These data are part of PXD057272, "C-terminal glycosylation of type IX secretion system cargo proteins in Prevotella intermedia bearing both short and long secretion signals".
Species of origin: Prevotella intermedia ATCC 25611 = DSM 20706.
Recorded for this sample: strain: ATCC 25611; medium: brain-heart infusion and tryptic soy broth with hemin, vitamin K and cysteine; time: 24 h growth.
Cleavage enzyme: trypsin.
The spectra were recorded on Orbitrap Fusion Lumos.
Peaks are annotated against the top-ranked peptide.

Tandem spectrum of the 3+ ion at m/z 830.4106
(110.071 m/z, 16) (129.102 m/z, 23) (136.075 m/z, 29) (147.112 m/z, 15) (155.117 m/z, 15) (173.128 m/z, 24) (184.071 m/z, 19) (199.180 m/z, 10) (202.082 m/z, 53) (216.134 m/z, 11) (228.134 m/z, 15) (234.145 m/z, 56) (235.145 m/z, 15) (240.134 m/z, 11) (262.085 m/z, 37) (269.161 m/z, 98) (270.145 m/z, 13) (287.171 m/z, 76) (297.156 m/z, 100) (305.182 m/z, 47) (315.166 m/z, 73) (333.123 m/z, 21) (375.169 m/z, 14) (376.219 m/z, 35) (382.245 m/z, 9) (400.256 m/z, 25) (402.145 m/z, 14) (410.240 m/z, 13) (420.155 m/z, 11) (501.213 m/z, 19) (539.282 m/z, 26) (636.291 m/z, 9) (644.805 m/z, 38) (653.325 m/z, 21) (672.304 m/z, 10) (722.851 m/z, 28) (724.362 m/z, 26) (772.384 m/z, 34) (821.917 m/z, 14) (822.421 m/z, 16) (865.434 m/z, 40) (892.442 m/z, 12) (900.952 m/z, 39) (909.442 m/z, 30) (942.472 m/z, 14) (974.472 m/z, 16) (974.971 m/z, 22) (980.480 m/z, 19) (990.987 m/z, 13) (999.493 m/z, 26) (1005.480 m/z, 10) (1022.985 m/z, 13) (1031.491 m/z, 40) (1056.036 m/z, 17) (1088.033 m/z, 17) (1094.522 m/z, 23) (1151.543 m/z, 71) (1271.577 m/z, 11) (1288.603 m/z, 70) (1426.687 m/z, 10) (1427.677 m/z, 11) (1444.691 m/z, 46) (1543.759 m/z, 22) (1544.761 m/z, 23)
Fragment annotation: {"y1": 147.112, "y2": 234.145, "y3": 305.182, "y4": 376.219, "y5": 539.282, "y5++": 270.145, "y6": 653.325, "y7": 724.362, "y9": 909.442, "y10": 980.480, "y11": 1094.522, "y12": 1151.543, "y13": 1288.603, "y13++": 644.805, "y15": 1444.691, "y15++": 722.851, "y16": 1543.759, "y16++": 772.384, "y17++": 821.917, "y18++": 865.434, "y19++": 900.952, "y20++": 974.472, "y21++": 1031.491, "y22++": 1088.033, "b3": 202.082, "b4": 315.166, "y1-H2O": 129.102, "y2-H2O": 216.134, "y3-H2O": 287.171, "y13-NH3": 1271.577, "y15-H2O": 1426.687, "y15-NH3": 1427.677, "y19-NH3++": 892.442, "y20-CH4SO++": 942.472, "y21-CH4SO++": 999.493, "y21-NH3++": 1022.985, "y22-CH4SO++": 1056.036, "b3-H2O": 184.071, "b4-H2O": 297.156, "b5-H2O": 410.240, "b7-NH3": 672.304, "int(IN)": 228.134, "int(NM(ox))": 262.085, "int(NM(ox)A)": 333.123, "int(INM(ox))": 375.169, "int(NM(ox)AS)": 420.155, "imm. H": 110.071, "imm. Y": 136.075, "y17++ 13C": 822.421, "y20++ 13C": 974.971, "y16 13C": 1544.761}
Likeliest peptide: GGSIINM(ox)ASVVGVHGNAGQANYAASK (prob. 0.99)
Mods: oxidation on M7
Calculated mass: 2488.2129 Da
Mass error: -1.2 ppm
Intensity explained: 85%
Backbone bonds with an ion: 21 of 25
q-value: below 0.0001
Taxon: Prevotella intermedia
Measured neutral mass: 2488.210 Da
Order not shown by the fragments: G1-S3, G12-V13, G18-Q19